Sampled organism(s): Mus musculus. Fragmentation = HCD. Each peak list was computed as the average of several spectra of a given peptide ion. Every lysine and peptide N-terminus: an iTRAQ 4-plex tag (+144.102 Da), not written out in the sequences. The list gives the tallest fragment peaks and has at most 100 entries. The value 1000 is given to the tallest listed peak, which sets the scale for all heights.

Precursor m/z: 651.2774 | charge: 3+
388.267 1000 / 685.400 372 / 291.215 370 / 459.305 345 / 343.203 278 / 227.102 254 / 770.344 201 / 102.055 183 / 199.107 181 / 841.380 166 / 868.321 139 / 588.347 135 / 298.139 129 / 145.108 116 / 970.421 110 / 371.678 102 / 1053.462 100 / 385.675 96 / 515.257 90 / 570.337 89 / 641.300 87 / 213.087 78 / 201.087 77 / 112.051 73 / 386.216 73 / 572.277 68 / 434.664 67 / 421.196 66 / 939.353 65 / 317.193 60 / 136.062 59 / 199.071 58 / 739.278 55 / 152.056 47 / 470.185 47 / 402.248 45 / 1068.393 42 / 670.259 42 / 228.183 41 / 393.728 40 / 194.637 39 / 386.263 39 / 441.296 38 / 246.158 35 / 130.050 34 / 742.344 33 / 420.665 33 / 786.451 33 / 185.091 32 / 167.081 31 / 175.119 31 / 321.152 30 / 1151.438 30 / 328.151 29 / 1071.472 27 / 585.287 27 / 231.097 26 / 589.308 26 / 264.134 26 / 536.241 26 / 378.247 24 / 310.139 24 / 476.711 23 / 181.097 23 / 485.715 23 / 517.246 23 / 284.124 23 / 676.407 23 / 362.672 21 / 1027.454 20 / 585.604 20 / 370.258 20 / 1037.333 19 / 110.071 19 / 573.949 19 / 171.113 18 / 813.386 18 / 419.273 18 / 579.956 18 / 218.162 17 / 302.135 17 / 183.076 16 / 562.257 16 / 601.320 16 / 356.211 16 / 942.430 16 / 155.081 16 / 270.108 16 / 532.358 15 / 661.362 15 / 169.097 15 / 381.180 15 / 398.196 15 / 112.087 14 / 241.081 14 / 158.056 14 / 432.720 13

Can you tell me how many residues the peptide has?
The peptide is 15 residues long.

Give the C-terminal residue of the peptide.
Lysine (K).

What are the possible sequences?
TAS(ph)EGS(ph)EAETPEAPK 0.99

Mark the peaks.
- Imm-E, 102.055
- tag ion, 145.108
- int. AP, 169.097
- int. TP-CO, 171.113
- int. TP-H2O, 181.097
- int. EA-H2O, 183.076
- y2++, 194.637
- int. TP, 199.107
- int. EA, 201.087
- int. ET-H2O, 213.087
- a1, 218.162
- int. PE, 227.102
- int. ET, 231.097
- b1, 246.158
- int. AET-H2O, 284.124
- y1, 291.215
- int. PEA, 298.139
- int. AET, 302.135
- int. ETP-H2O, 310.139
- b2, 317.193
- int. ETP, 328.151
- y5++, 343.203
- y2-H2O, 370.258
- b3-H3PO4, 386.216
- y2, 388.267
- y6++, 393.728
- y3-H2O, 441.296
- y3, 459.305
- b4-H3PO4, 515.257
- y4-H2O, 570.337
- b5-H3PO4, 572.277
- y4, 588.347
- b5, 670.259
- y5, 685.400
- b6-H3PO4, 739.278
- y6, 786.451
- b7-H3PO4, 868.321
- b8-H3PO4, 939.353
- b8, 1037.333
- b9-H3PO4, 1068.393

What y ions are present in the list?
y1, y2, y3, y4, y5 and y6.

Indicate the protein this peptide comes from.
La-related protein 7 (Larp7, Q05CL8), residues 251 to 265.